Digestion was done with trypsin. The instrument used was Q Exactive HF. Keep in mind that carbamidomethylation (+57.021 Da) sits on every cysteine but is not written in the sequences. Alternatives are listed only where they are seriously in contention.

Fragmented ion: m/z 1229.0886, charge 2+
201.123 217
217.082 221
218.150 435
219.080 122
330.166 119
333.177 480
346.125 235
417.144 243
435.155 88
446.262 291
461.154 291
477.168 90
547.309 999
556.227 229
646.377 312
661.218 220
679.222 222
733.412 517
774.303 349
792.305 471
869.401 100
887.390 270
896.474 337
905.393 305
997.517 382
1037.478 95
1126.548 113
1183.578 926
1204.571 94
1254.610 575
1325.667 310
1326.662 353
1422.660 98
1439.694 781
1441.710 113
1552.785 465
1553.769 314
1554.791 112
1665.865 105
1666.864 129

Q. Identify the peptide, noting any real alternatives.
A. ISMSEEDLLNAAGETYSVTLDAK
How sure: 99%

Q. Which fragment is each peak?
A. 201.123 [b2], 217.082 [internal SE], 218.150 [y2], 219.080 [internal SM], 330.166 [internal TLD], 333.177 [y3], 346.125 [internal SEE], 435.155 [internal SMSE], 446.262 [y4], 461.154 [internal SEED], 477.168 [internal MSEE], 547.309 [y5], 646.377 [y6], 733.412 [y7], 774.303 [b7-H2O], 792.305 [b7], 887.390 [b8-H2O], 896.474 [y8], 905.393 [b8], 997.517 [y9], 1126.548 [y10], 1183.578 [y11], 1254.610 [y12], 1325.667 [y13], 1326.662 [y13 iso1], 1422.660 [y14-NH3], 1439.694 [y14], 1552.785 [y15], 1665.865 [y16], 1666.864 [y16 iso1]

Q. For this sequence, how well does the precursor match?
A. Theory gives m/z 1229.0887; the error is then -0.1 ppm.